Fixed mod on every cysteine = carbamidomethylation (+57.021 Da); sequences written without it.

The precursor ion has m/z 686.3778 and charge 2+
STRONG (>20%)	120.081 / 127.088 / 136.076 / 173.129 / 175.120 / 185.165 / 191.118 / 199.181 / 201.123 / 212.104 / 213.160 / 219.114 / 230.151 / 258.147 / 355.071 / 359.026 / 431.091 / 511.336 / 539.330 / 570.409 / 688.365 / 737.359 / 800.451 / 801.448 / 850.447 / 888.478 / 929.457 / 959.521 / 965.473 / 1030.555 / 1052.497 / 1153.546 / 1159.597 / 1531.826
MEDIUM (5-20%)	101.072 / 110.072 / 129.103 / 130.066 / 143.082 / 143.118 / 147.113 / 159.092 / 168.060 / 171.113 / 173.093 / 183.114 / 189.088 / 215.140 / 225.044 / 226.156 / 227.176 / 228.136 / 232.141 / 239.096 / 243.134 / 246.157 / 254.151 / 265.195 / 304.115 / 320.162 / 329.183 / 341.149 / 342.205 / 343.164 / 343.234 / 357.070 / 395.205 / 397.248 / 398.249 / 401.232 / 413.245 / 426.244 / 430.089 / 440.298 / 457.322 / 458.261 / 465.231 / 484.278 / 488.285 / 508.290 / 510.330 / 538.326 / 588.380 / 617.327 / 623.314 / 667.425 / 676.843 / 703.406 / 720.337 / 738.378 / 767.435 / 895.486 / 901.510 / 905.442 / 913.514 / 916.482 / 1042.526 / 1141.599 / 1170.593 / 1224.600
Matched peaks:
m/z 175.120: y1
m/z 185.165: a2
m/z 213.160: b2
m/z 246.157: y2
m/z 342.205: b3
m/z 401.232: y7(2+)
m/z 413.245: b4
m/z 484.278: b5
m/z 488.285: y4
m/z 617.327: y5
m/z 688.365: y6
m/z 801.448: y7
m/z 888.478: y8
m/z 959.521: y9
m/z 1030.555: y10
m/z 1141.599: y11-H2O
m/z 1159.597: y11
Sequences that fit:
* LVEAASIAELEAR, 99%
Precursor error: +0.4 ppm | Protein: Response regulator (erdR, A0A071L176) | Species: Pseudomonas aeruginosa

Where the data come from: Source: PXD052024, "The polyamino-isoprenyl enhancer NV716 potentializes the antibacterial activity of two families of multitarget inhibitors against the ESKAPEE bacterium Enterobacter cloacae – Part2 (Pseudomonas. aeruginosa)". The origin of the sample is Pseudomonas aeruginosa BWHPSA046. Recorded for this sample: strain: PAO1; material: total cell lysate; extract: streptavidin enrichment of desthiobiotin-clicked proteins. Proteolytic enzyme: trypsin. Data were collected on Q Exactive Plus. Fragment m/z values are singly charged equivalents where a charge could be assigned, and as recorded otherwise.